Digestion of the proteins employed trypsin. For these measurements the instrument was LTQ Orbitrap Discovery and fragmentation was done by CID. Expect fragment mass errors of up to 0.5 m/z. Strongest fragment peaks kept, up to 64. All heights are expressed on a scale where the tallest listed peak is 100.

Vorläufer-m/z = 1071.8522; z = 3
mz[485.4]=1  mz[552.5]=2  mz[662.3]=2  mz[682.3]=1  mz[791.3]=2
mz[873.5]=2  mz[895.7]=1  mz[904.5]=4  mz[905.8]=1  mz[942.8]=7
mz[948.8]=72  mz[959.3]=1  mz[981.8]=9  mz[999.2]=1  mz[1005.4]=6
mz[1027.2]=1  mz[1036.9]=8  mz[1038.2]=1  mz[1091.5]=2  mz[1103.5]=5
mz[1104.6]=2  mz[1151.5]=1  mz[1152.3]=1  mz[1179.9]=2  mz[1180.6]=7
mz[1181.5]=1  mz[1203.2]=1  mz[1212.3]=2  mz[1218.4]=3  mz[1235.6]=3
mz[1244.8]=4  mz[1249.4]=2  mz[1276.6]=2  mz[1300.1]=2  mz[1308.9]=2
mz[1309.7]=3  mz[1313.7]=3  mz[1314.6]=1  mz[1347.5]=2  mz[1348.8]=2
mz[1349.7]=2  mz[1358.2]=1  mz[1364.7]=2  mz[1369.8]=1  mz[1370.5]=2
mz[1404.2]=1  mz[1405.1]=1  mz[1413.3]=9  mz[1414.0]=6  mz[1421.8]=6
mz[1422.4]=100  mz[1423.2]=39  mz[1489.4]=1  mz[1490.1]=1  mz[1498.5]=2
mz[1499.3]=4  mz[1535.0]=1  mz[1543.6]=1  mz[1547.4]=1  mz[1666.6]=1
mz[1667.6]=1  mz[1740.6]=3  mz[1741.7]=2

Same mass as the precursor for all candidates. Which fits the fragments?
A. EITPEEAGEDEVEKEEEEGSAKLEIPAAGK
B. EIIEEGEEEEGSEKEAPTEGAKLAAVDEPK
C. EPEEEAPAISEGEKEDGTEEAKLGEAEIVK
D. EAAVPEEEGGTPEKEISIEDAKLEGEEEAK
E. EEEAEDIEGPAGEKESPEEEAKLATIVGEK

Answer: D

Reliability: confident
What each peak is: 1422.4 [y26++], 948.8 [y26+++], 981.8 [y27+++], 1413.3 [y26-H2O++], 1005.4 [y28+++], 1103.5 [y10], 1244.8 [y23++], 904.5 [y8], 1235.6 [y23-H2O++], 1218.4 [y11], 662.3 [y6], 1179.9 [y22++], 873.5 [y24+++], 1104.6 [y10 M+1]